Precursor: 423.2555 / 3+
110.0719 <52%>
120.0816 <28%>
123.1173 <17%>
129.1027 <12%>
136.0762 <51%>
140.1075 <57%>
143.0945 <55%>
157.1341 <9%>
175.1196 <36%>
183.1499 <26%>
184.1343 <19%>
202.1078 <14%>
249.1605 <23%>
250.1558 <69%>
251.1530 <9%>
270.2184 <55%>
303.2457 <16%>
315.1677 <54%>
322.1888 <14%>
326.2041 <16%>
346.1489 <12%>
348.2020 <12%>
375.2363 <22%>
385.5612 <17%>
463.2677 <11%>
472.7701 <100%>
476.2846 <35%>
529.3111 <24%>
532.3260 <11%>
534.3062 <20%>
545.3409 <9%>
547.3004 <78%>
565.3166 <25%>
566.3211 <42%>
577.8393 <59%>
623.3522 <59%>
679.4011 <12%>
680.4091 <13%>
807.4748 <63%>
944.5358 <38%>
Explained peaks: y1 +R 175.12, y3 +SI 375.24, y4 +T 476.28, y5 +F 623.35, y6 +K[Propionyl] 807.47, y7 +H 944.54, y7++ 472.77, y8++ +L 529.31, y9++ +P 577.84, y9+++ 385.56, a2 183.15, int(LH) 251.15, int(HK[Propionyl]) 322.19, int(PLH) 348.20, int(PLHK[Propionyl]) 532.33, imm H 110.07, imm F 120.08
Best candidate: IPLHK[Propionyl]FTSIR
Assignment confidence: high
Competing matches: n/a
Modifications: propionylation on K5
Formula: C60H98N16O14
Precursor error: -0.1 ppm
Matched intensity: 47%

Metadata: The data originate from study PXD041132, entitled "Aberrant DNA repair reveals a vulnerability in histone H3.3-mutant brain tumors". The sample was obtained from Homo sapiens. Conditions of this sample: strain: U2OS; material: cells (histone gel bands from total extract). Enzyme: trypsin. Instrument and fragmentation method: Q Exactive HF, HCD.